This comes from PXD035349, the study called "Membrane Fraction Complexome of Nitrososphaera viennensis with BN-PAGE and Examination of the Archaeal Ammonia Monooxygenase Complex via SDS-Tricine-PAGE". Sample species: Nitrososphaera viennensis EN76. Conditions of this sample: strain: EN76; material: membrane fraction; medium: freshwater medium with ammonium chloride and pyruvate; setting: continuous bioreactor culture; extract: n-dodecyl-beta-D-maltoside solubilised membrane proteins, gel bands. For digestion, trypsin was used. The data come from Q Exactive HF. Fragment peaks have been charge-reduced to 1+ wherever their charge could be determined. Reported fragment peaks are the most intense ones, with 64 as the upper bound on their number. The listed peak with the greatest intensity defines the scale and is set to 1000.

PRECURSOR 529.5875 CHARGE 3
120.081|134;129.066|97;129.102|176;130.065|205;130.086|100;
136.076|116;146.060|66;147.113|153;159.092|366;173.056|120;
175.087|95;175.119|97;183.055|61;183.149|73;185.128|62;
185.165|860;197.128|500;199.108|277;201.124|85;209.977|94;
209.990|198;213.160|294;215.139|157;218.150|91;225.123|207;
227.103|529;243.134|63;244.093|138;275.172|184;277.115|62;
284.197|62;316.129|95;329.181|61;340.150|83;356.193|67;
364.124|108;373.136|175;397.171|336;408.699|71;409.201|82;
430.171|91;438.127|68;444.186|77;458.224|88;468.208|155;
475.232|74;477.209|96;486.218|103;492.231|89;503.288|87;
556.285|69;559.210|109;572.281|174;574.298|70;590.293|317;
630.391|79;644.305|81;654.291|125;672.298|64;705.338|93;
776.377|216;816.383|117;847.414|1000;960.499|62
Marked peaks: 129.102 is y1-H2O | 130.086 is y1-NH3 | 147.113 is y1 | 159.092 is W immonium | 201.124 is y2-NH3 | 215.139 is a2 | 218.150 is y2 | 225.123 is b2-H2O | 243.134 is b2 | 244.093 is int DGA | 275.172 is y3 | 340.150 is b3-H2O | 397.171 is b4-H2O | 408.699 is y7++ | 430.171 is int DGAW | 444.186 is int PW[Dioxidation]GA | 458.224 is a5 | 468.208 is b5-H2O | 475.232 is y4-H2O | 486.218 is b5 | 590.293 is y5 | 644.305 is a6 | 654.291 is b6-H2O | 672.298 is b6 | 816.383 is y7
Best hit: EIDGAWVPEPW[Dioxidation]GAK
Estimated confidence: 90%
Other possibilities: nothing close
Elemental formula: C73H103N17O23
Precursor mass error: -0.4 ppm
Matched intensity: 34%
Bond coverage: 8 of 13
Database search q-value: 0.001